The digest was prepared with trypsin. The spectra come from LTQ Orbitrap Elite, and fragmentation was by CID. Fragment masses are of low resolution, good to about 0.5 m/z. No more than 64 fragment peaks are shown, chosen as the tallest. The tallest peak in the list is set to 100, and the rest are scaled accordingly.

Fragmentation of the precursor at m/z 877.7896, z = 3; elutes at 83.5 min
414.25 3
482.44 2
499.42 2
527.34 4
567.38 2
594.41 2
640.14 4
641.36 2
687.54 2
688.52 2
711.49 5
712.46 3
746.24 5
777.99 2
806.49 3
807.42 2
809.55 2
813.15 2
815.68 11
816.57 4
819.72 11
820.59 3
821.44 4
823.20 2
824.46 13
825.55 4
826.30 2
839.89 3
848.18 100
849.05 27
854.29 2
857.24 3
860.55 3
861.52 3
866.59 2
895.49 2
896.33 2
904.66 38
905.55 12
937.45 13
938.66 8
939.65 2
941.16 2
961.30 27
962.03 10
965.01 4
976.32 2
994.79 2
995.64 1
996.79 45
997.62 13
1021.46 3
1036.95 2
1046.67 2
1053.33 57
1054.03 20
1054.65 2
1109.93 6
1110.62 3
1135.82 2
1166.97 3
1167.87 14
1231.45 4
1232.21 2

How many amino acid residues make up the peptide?
24 residues.

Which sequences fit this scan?
GLQDIIAILGM(ox)DELSEDDKLTVAR 99%

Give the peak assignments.
* 414.25 = b4
* 527.34 = b5
* 567.38 = y10++
* 640.14 = b6
* 711.49 = b7
* 712.46 = b7 M+1
* 806.49 = b8-H2O
* 819.72 = y14++
* 824.46 = b8
* 825.55 = b8 M+1
* 848.18 = y15++
* 904.66 = y16++
* 937.45 = b9
* 961.30 = y17++
* 996.79 = y18++
* 1036.95 = b19++
* 1053.33 = y19++